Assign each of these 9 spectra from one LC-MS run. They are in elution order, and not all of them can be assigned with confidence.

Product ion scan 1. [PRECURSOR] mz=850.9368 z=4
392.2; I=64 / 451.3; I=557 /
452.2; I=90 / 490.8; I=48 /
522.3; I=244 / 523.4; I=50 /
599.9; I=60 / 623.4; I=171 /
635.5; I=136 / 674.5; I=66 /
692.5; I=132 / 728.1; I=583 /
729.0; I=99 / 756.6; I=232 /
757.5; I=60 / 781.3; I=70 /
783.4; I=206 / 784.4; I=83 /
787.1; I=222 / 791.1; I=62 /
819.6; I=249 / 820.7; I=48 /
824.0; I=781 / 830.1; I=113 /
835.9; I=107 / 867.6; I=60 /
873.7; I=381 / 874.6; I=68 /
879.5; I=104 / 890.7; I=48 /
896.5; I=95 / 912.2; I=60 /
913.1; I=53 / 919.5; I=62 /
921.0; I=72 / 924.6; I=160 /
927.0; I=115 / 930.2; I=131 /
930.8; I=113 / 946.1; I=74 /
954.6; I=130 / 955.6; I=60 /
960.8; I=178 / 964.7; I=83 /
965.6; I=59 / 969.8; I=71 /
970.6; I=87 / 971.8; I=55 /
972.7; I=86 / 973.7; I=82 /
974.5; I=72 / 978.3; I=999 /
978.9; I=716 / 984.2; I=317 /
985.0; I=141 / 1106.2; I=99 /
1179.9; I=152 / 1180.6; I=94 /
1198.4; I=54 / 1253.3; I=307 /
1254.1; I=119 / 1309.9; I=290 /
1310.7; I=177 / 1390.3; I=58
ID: (tmtpro)-HTGPGILSMANAGPNTN(deam)GSQFFIC(cam)TAK(tmtpro) (prob. 70%); else (tmtpro)-HTGPGILSMANAGPN(deam)TNGSQFFIC(cam)TAK(tmtpro) (prob. 20%)
What each peak is (top candidate):
* 728.1 = b12++
* 451.3 = y1
* 1253.3 = b22++
* 1309.9 = b23++
* 522.3 = y2
* 756.6 = b13++
* 783.4 = y4
* 623.4 = y3
* 1179.9 = b21++
* 635.5 = b10++
* 692.5 = b11++
* 879.5 = y5-NH3
* 1106.2 = b20++
* 896.5 = y5
* 452.2 = y1 M+1
* 784.4 = y4 M+1
* 392.2 = y4++
* 867.6 = b6
* 599.9 = b9++
* 523.4 = y2 M+1
* 490.8 = b7++

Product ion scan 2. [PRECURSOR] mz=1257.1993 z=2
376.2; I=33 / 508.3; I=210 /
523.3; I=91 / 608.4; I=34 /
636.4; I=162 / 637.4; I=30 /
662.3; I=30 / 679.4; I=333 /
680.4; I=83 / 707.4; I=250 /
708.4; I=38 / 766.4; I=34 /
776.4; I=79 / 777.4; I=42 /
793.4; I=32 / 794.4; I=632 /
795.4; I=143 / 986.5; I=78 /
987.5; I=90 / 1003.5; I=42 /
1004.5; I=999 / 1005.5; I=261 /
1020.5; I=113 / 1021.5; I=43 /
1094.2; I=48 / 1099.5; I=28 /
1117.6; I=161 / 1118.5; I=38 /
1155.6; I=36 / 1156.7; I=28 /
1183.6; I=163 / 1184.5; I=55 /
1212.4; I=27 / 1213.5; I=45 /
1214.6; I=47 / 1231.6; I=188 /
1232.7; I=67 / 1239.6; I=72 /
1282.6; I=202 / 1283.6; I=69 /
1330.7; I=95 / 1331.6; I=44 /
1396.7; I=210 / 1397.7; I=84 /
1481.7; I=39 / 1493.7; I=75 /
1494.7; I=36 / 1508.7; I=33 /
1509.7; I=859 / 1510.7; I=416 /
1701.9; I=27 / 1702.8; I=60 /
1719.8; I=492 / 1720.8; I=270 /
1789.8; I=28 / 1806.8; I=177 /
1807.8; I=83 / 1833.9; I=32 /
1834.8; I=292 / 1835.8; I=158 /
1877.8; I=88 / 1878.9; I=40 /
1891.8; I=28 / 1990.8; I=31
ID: no peptide assigned

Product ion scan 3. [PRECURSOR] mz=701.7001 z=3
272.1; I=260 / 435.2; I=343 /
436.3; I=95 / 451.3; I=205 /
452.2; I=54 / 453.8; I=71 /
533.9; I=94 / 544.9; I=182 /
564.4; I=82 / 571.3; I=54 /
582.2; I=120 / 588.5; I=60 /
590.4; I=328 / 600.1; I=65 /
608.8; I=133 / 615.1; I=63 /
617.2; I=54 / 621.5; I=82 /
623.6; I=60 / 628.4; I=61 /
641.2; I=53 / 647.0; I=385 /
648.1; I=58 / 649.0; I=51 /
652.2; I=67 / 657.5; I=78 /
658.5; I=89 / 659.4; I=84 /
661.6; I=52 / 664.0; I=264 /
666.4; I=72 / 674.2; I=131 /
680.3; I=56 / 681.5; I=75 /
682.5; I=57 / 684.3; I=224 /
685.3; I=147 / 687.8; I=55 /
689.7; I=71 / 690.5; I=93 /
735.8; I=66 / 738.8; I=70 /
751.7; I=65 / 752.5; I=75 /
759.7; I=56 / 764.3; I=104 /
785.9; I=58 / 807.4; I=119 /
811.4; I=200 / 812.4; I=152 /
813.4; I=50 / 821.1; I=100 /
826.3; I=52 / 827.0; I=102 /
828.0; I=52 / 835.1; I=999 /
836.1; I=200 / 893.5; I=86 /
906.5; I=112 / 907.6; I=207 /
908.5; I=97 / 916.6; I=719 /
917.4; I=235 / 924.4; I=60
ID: (tmtpro)-SGTASVVC(cam)LLNN(deam)FYPR (prob. 75%); else (tmtpro)-SGTASVVC(cam)LLN(deam)NFYPR (prob. 20%)
What each peak is (top candidate):
* 835.1 = b13++
* 916.6 = b14++
* 647.0 = b10++
* 435.2 = y3
* 590.4 = b9++
* 272.1 = y2
* 907.6 = b14-H2O++
* 811.4 = y6
* 582.2 = y4
* 807.4 = b6
* 906.5 = b7
* 436.3 = y3 M+1
* 533.9 = b8++
* 621.5 = b4
* 924.4 = y7

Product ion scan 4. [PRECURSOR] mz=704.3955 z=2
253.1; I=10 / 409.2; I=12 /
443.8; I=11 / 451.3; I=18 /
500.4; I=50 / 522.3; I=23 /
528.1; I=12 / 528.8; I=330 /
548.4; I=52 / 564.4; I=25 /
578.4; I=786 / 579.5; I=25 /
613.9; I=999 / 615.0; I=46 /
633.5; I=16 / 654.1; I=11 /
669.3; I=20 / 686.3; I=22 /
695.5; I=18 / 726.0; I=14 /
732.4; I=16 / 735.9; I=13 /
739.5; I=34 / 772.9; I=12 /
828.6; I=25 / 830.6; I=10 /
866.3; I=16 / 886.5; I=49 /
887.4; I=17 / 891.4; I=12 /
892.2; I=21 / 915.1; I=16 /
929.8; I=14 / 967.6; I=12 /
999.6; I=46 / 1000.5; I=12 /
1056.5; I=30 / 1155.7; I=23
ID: (tmtpro)-YSALFLGVAY (prob. 90%)
What each peak is:
* 886.5 = b5
* 999.6 = b6
* 739.5 = b4
* 1056.5 = b7
* 522.3 = y5
* 1155.7 = b8
* 669.3 = y6
* 887.4 = b5 M+1
* 409.2 = y4
* 1000.5 = b6 M+1
* 253.1 = y2

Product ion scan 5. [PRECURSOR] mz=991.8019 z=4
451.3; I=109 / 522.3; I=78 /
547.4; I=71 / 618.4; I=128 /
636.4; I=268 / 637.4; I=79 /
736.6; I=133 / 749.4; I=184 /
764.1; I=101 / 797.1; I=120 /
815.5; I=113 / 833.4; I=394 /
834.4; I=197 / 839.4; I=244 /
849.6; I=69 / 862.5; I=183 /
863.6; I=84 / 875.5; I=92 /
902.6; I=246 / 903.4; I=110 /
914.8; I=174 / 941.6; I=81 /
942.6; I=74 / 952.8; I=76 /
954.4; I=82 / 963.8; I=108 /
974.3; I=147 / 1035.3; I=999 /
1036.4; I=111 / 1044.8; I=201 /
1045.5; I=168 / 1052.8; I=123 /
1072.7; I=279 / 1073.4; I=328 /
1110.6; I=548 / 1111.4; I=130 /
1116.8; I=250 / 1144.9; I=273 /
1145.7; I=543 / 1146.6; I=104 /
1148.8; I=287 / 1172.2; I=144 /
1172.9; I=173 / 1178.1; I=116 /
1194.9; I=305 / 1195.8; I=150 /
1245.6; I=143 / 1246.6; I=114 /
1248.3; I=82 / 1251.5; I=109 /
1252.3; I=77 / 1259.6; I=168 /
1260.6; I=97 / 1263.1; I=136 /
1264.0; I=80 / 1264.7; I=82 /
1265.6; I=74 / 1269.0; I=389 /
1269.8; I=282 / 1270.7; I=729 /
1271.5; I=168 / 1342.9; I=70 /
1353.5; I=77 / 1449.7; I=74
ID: (tmtpro)-ELASQPDVDGFLVGGASLK(tmtpro)PEFVDIINAK(tmtpro) with a sodium ion in place of a proton (+21.982 Da); the site is not settled (prob. 90%)
What each peak is:
* 833.4 = b5
* 1194.9 = y17++
* 636.4 = y3
* 1116.8 = y15++
* 1044.8 = y24+++
* 834.4 = b5 M+1
* 749.4 = y4
* 862.5 = y5
* 1259.6 = b9
* 1045.5 = b7
* 1245.6 = y8
* 736.6 = y10++
* 618.4 = b3
* 1052.8 = y13++
* 1246.6 = y8 M+1
* 815.5 = b5-H2O
* 451.3 = y1
* 1251.5 = y18++
* 764.1 = y16+++
* 1260.6 = b9 M+1
* 863.6 = y5 M+1
* 637.4 = y3 M+1
* 522.3 = y2
* 1353.5 = y20++
* 952.8 = y11++
* 547.4 = b2

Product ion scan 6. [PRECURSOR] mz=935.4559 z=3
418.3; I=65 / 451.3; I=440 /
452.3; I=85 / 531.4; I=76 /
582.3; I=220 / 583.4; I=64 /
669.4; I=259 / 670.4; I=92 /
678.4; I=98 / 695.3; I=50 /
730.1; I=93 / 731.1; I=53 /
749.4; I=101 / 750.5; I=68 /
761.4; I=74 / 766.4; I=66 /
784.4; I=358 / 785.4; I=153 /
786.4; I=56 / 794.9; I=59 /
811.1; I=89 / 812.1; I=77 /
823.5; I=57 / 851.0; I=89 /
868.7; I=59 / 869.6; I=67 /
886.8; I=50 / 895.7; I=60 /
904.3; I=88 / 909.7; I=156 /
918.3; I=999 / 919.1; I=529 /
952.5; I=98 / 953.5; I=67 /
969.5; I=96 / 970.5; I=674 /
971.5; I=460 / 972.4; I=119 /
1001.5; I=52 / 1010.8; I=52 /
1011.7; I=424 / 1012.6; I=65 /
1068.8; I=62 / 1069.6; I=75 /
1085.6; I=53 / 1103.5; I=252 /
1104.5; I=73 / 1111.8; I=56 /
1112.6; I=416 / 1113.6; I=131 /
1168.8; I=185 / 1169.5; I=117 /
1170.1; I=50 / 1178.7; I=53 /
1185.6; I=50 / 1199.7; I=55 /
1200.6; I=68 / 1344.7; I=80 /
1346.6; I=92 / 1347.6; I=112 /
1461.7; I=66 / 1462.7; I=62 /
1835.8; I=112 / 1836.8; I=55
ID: (tmtpro)-LLFAGYDDFNC(cam)N(deam)VWDSMK(tmtpro) (prob. 50%); else (tmtpro)-LLFAGYDDFN(deam)C(cam)NVWDSMK(tmtpro) (prob. 45%)
What each peak is (top candidate):
* 918.3 = y12++ or b13++
* 970.5 = y5
* 971.5 = y5 M+1
* 451.3 = y1
* 784.4 = y4
* 669.4 = y3
* 582.3 = y2
* 785.4 = y4 M+1
* 1835.8 = y12
* 749.4 = b4
* 678.4 = b3
* 952.5 = y5-H2O
* 969.5 = b6
* 730.1 = y9++
* 670.4 = y3 M+1
* 1346.6 = b9
* 811.1 = b11++
* 452.3 = y1 M+1
* 1344.7 = y8
* 531.4 = b2
* 1069.6 = y6
* 766.4 = y4-H2O
* 418.3 = b1
* 583.4 = y2 M+1
* 1068.8 = b15++
* 1199.7 = b8
* 1836.8 = y12 M+1

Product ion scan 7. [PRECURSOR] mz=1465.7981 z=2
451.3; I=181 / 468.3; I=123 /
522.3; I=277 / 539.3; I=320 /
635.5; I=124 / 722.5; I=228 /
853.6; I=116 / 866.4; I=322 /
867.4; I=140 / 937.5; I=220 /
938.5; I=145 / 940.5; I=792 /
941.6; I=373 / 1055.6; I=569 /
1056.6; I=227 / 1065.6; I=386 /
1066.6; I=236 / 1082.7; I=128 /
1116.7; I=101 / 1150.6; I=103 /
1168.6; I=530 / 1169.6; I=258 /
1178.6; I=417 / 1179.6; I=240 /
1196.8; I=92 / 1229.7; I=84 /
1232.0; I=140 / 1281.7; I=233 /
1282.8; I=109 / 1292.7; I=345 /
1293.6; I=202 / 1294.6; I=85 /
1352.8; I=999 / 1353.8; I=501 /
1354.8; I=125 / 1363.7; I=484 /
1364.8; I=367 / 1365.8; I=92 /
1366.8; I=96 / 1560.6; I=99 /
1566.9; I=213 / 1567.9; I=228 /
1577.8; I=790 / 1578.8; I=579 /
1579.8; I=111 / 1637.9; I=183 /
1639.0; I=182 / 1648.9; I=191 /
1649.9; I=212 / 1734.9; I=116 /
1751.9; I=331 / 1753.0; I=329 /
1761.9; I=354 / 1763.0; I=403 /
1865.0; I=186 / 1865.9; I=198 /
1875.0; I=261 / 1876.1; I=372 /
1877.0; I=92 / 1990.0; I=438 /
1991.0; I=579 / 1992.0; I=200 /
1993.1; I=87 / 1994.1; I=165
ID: (tmtpro)-YAPTEAQLNAVDALIDSMSLAK(tmtpro) via the M+1 peak (prob. 99%)
What each peak is:
* 1352.8 = y10
* 940.5 = y6
* 1577.8 = b12
* 1578.8 = b12 M+1
* 1991.0 = b16 M+1
* 1055.6 = y7
* 1168.6 = y8
* 1353.8 = y10 M+1
* 1363.7 = b10
* 1990.0 = b16
* 1178.6 = b8
* 1763.0 = b14 M+1
* 1065.6 = b7
* 941.6 = y6 M+1
* 1876.1 = b15 M+1
* 1364.8 = b10 M+1
* 1761.9 = b14
* 1292.7 = b9
* 1751.9 = y14
* 1753.0 = y14 M+1
* 866.4 = b5
* 539.3 = b2
* 522.3 = y2
* 1875.0 = b15
* 1169.6 = y8 M+1
* 1179.6 = b8 M+1
* 1066.6 = b7 M+1
* 1281.7 = y9
* 722.5 = y4
* 1567.9 = y12 M+1
* 1056.6 = y7 M+1
* 937.5 = b6
* 1566.9 = y12
* 1649.9 = b13 M+1
* 1293.6 = b9 M+1
* 1865.9 = y15 M+1
* 1648.9 = b13
* 1865.0 = y15
* 1637.9 = y13
* 1639.0 = y13 M+1
* 451.3 = y1
* 938.5 = b6 M+1
* 1232.0 = y21++
* 867.4 = b5 M+1
* 635.5 = y3
* 468.3 = b1
* 1734.9 = y14-NH3
* 853.6 = y5
* 1282.8 = y9 M+1
* 1150.6 = a8 or y8-H2O
* 1993.1 = y16

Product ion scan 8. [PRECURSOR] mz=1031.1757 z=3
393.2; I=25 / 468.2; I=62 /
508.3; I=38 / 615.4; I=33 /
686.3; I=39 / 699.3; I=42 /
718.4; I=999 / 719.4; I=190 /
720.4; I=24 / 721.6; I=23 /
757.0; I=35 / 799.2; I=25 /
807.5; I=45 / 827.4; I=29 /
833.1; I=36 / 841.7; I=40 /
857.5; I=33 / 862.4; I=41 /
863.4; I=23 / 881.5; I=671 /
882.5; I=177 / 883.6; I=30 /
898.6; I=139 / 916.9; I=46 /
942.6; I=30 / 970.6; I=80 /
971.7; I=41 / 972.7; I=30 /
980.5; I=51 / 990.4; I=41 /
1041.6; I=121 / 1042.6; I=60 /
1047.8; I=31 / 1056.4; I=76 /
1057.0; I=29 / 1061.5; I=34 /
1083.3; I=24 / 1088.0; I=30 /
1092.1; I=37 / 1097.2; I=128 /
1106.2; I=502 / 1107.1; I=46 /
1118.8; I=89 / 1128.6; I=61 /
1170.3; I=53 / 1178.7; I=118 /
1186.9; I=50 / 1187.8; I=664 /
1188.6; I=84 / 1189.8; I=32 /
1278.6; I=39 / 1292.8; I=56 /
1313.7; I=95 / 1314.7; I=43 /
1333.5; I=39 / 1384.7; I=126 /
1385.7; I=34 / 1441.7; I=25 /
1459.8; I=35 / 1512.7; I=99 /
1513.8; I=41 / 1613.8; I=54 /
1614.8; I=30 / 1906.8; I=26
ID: (tmtpro)-YFAGNLASGGAAGATSLC(triox)FVYPLDFAR (prob. 85%)
What each peak is:
* 718.4 = y6
* 881.5 = y7
* 1187.8 = b21++
* 1106.2 = b20++
* 719.4 = y6 M+1
* 882.5 = y7 M+1
* 898.6 = b17-H2O++
* 1097.2 = b20-H2O++
* 1384.7 = b12
* 1041.6 = b7
* 1178.7 = b21-H2O++
* 1512.7 = b14
* 1313.7 = b11
* 970.6 = b6
* 468.2 = b1
* 1128.6 = b8
* 1042.6 = b7 M+1
* 1292.8 = b23++
* 1613.8 = b15
* 980.5 = y8
* 807.5 = b15++
* 1314.7 = b11 M+1
* 1513.8 = b14 M+1
* 971.7 = b6 M+1
* 686.3 = b3
* 1278.6 = y10
* 508.3 = y4
* 757.0 = b14++
* 1061.5 = y21++
* 1385.7 = b12 M+1
* 615.4 = b2
* 857.5 = b5
* 1614.8 = b15 M+1
* 1906.8 = y18
* 1441.7 = b13
* 393.2 = y3

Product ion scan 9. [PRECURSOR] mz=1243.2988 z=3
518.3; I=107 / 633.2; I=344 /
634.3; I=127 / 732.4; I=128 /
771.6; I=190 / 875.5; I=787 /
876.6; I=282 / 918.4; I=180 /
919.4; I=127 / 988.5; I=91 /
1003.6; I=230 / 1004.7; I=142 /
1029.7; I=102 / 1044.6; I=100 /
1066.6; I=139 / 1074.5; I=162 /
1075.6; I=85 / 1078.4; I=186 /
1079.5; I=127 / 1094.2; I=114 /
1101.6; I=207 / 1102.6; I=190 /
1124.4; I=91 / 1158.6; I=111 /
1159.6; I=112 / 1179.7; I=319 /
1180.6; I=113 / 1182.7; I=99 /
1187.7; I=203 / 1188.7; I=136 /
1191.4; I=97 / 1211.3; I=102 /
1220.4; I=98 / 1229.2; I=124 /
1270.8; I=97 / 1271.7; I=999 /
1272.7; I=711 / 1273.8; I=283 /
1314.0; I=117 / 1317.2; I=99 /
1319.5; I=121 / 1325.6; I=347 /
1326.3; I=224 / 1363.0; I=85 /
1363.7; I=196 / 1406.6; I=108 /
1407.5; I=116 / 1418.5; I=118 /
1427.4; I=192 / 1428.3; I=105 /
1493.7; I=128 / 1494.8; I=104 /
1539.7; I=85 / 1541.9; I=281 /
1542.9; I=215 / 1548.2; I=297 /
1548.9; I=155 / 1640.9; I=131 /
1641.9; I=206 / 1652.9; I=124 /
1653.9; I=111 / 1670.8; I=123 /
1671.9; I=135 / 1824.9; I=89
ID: (tmtpro)-ILVQDDLGLPN(deam)GLTFDAFSSQLC(cam)WVDAGTNR (prob. 60%); else (tmtpro)-ILVQDDLGLPNGLTFDAFSSQLC(cam)WVDAGTNR via the M+1 peak (prob. 30%)
What each peak is (top candidate):
* 1271.7 = b9
* 1272.7 = b9 M+1
* 1325.6 = b22++
* 633.2 = y6
* 1548.2 = b25++
* 1101.6 = b7
* 1078.4 = y9
* 918.4 = y8
* 1493.7 = y13
* 732.4 = y7
* 919.4 = y8 M+1
* 1079.5 = y9 M+1
* 634.3 = y6 M+1
* 1229.2 = y22++
* 1319.5 = y11
* 1314.0 = y24++
* 1407.5 = y12 M+1
* 1158.6 = b8
* 1406.6 = y12
* 518.3 = y5
* 1494.8 = y13 M+1
* 1044.6 = b17++
* 1191.4 = y10
* 988.5 = b6

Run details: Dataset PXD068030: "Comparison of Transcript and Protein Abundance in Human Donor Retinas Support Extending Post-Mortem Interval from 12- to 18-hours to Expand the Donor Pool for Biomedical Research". The specimen is from Homo sapiens. Recorded for this sample: material: retina (macular punch inferior to fovea); mixed in multiplex: post-mortem interval 12 h and 18 h, 7 donors; fraction: high pH fraction 31% acetonitrile. Peptides were generated by digestion with trypsin. Peptides were fragmented with CID and the spectra were recorded on Orbitrap Eclipse. Low-resolution MS/MS; allow 0.5 m/z on fragment masses.